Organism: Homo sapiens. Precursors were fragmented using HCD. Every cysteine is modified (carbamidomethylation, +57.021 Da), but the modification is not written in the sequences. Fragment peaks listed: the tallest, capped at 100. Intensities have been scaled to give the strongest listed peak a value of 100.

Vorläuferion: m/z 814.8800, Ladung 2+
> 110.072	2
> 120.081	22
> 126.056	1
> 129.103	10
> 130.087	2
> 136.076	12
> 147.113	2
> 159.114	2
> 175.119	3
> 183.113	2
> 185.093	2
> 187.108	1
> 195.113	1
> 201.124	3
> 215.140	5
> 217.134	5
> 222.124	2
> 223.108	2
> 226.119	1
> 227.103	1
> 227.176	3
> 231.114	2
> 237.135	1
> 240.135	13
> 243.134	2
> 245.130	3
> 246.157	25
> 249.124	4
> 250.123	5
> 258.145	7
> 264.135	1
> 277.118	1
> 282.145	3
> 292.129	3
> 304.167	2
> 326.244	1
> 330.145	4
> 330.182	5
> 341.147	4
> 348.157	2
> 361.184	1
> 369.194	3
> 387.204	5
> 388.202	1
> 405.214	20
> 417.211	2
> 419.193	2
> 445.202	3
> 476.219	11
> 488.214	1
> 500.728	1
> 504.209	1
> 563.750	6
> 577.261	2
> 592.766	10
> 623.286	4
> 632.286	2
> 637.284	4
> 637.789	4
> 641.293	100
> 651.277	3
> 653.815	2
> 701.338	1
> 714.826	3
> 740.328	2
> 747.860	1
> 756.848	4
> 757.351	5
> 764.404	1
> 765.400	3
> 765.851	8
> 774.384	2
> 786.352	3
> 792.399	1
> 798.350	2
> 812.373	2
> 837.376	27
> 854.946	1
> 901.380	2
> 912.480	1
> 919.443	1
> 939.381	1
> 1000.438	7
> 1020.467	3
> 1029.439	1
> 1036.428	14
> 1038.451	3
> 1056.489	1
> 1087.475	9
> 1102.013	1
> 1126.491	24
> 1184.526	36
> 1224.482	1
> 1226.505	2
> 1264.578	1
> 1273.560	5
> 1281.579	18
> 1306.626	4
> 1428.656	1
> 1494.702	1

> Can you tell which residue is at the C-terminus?
That is arginine (R).

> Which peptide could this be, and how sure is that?
ISFPPSYPYSEDAR (prob. 90%)

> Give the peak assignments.
120.081: Imm-F, 136.076: Imm-Y, 175.119: y1, 183.113: b2-H2O, 185.093: int. PS, 195.113: int. PP, 201.124: b2, 217.134: int. FP-CO, 245.130: int. FP, 246.157: y2, 264.135: int. PPS-H2O, 282.145: int. PPS, 330.145: int. PSY-H2O, 330.182: b3-H2O, 348.157: int. PSY, 361.184: y3, 419.193: y7^2, 500.728: y8^2, 577.261: y5, 592.766: y10^2, 632.286: y11-H2O^2, 641.293: y11^2, 714.826: y12^2, 740.328: y6, 764.404: a7, 774.384: b7-H2O, 792.399: b7, 837.376: y7, 1000.438: y8, 1087.475: y9, 1184.526: y10, 1281.579: y11, 1428.656: y12

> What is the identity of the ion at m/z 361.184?
Identity of m/z 361.184: y3 - the last 3 residues (DAR), charge 1+.

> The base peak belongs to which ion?
m/z 641.293 corresponds to y11^2, i.e. the last 11 residues (PPSYPYSEDAR), charge 2+.

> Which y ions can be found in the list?
y1, y2, y3, y5, y6, y7, y8, y9, y10, y11 and y12.